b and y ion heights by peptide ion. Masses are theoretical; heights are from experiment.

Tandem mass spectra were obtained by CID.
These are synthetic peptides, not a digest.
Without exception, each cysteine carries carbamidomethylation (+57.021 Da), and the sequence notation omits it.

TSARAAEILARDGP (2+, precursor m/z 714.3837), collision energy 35
416.225(4) [b4+]
444.220(2) [y4+]
515.257(5) [y5+]
558.299(3) [b6+]
570.828(11) [b11++]
584.825(2) [y11++]
620.344(4) [y12++]
628.341(100) [y6+]
656.852(5) [b13++]
663.860(2) [y13++]
687.342(16) [b7+]
741.425(15) [y7+]
800.426(6) [b8+]
870.468(6) [y8+]
913.510(8) [b9+]
941.505(9) [y9+]
984.547(7) [b10+]
1012.542(14) [y10+]

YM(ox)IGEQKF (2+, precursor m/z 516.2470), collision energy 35
166.086(23) [y1+]
276.145(6) [y4++]
294.181(19) [y2+]
304.656(2) [y5++]
311.106(53) [b2+]
361.198(4) [y6++]
422.240(13) [y3+]
424.190(92) [b3+]
433.707(72) [b7++]
434.715(34) [y7++]
481.212(9) [b4+]
551.282(7) [y4+]
608.304(50) [y5+]
610.254(14) [b5+]
721.388(100) [y6+]
738.313(23) [b6+]
866.408(27) [b7+]
868.423(6) [y7+]

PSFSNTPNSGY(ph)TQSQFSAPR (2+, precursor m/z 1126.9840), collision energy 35
343.209(4) [y3+]
419.193(1) [b4+]
430.241(8) [y4+]
533.235(4) [b5+]
577.309(16) [y5+]
634.283(5) [b6+]
705.368(8) [y6+]
731.336(1) [b7+]
792.400(22) [y7+]
810.346(13) [y14++]
845.379(4) [b8+]
860.870(2) [y15++]
917.891(2) [y16++]
920.458(11) [y8+]
932.411(2) [b9+]
961.407(5) [y17++]
989.432(1) [b10+]
1021.506(26) [y9+]
1034.942(6) [y18++]
1078.458(27) [y19++]
1232.462(5) [b11+]
1264.536(8) [y10+]
1321.557(17) [y11+]
1333.510(3) [b12+]
1408.589(22) [y12+]
1461.568(4) [b13+]
1522.632(10) [y13+]
1548.600(1) [b14+]
1619.685(100) [y14+]
1676.659(4) [b15+]
1720.733(14) [y15+]
1823.727(4) [b16+]
1834.776(7) [y16+]
1910.759(3) [b17+]
1921.808(3) [y17+]
1981.796(6) [b18+]

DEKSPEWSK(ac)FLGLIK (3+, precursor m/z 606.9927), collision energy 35
245.077(2) [b2+]
260.197(6) [y2+]
345.731(1) [y6++]
373.172(8) [b3+]
430.302(36) [y4+]
430.784(4) [y7++]
436.693(7) [b7++]
460.204(2) [b4+]
474.300(17) [y8++]
480.209(7) [b8++]
543.386(15) [y5+]
557.257(7) [b5+]
565.262(18) [b9++]
567.340(13) [y9++]
638.796(11) [b10++]
680.387(4) [y11++]
686.299(18) [b6+]
690.455(34) [y6+]
695.338(19) [b11++]
723.903(14) [y12++]
780.391(26) [b13++]
787.951(14) [y13++]
836.933(100) [b14++]
860.560(10) [y7+]
872.378(9) [b7+]
947.592(10) [y8+]
959.411(2) [b8+]
1129.516(1) [b9+]
1133.672(1) [y9+]

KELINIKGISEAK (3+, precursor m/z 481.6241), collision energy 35
147.113(2) [y1+]
218.150(17) [y2+]
242.660(18) [b4++]
258.145(12) [b2+]
274.158(2) [y5++]
299.682(6) [b5++]
302.669(1) [y6++]
347.193(5) [y3+]
356.224(19) [b6++]
366.716(2) [y7++]
371.229(14) [b3+]
420.271(28) [b7++]
423.258(1) [y8++]
434.225(44) [y4+]
448.782(7) [b8++]
484.313(1) [b4+]
505.324(13) [b9++]
536.822(8) [y10++]
547.309(15) [y5+]
593.364(5) [y11++]
598.356(19) [b5+]
604.330(100) [y6+]
613.361(19) [b11++]
648.880(11) [b12++]
657.885(12) [y12++]
711.440(2) [b6+]
839.535(1) [b7+]
896.556(2) [b8+]

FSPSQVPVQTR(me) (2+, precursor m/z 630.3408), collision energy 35
418.241(1) [y3+]
419.193(1) [b4+]
513.291(100) [y9++]
547.251(4) [b5+]
556.807(3) [y10++]
614.362(44) [y5+]
646.320(12) [b6+]
713.430(12) [y6+]
841.489(3) [y7+]
842.441(1) [b8+]
928.521(2) [y8+]
1025.574(2) [y9+]

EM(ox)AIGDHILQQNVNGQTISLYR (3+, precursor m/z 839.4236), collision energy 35
326.195(2) [y5++]
338.182(11) [y2+]
348.122(1) [b3+]
440.748(2) [y7++]
451.266(8) [y3+]
461.206(3) [b4+]
498.745(2) [b9++]
526.280(2) [y9++]
538.298(59) [y4+]
562.774(3) [b10++]
575.814(4) [y10++]
626.803(10) [b11++]
633.255(6) [b6+]
651.382(22) [y5+]
683.825(31) [b12++]
696.865(11) [y12++]
733.359(83) [b13++]
752.430(37) [y6+]
760.894(20) [y13++]
770.314(3) [b7+]
790.380(27) [b14++]
817.436(25) [y14++]
818.891(21) [b15++]
873.979(4) [y15++]
880.489(13) [y7+]
883.398(20) [b8+]
933.444(11) [b17++]
937.510(42) [y8+]
942.508(9) [y16++]
989.986(17) [b18++]
996.482(16) [b9+]
1000.021(4) [y17++]
1028.532(15) [y18++]
1033.502(12) [b19++]
1051.553(100) [y9+]
1085.074(9) [y19++]
1090.044(17) [b20++]
1120.593(7) [y20++]
1124.541(12) [b10+]
1150.621(17) [y10+]
1171.576(14) [b21++]
1194.110(3) [y21++]
1252.599(6) [b11+]
1264.664(7) [y11+]
1366.642(1) [b12+]
1392.723(2) [y12+]
1465.710(3) [b13+]

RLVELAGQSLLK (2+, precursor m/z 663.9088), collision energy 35
260.197(24) [y2+]
270.192(3) [b2+]
341.716(6) [b6++]
369.261(8) [b3+]
370.227(6) [b7++]
373.281(8) [y3+]
434.256(4) [b8++]
460.313(27) [y4+]
477.772(32) [b9++]
498.303(36) [b4+]
534.314(4) [b10++]
588.372(2) [y5+]
590.856(3) [b11++]
611.388(30) [b5+]
645.393(22) [y6+]
682.425(51) [b6+]
716.430(12) [y7+]
739.446(22) [b7+]
829.514(25) [y8+]
867.505(34) [b8+]
954.537(48) [b9+]
958.557(6) [y9+]
1057.625(5) [y10+]
1067.621(100) [b10+]
1170.709(9) [y11+]
1180.705(83) [b11+]

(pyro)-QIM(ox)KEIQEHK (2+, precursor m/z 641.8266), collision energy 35
225.123(3) [b2+]
284.172(56) [y2+]
315.152(2) [b5++]
327.682(3) [y5++]
371.694(5) [b6++]
372.159(68) [b3+]
392.203(6) [y6++]
413.214(27) [y3+]
435.723(2) [b7++]
456.251(15) [y7++]
500.254(24) [b4+]
529.769(35) [y8++]
541.273(86) [y4+]
568.774(95) [b9++]
586.311(6) [y9++]
629.296(39) [b5+]
654.357(65) [y5+]
742.380(44) [b6+]
783.400(100) [y6+]
870.439(17) [b7+]
911.495(38) [y7+]
999.482(64) [b8+]
1136.541(58) [b9+]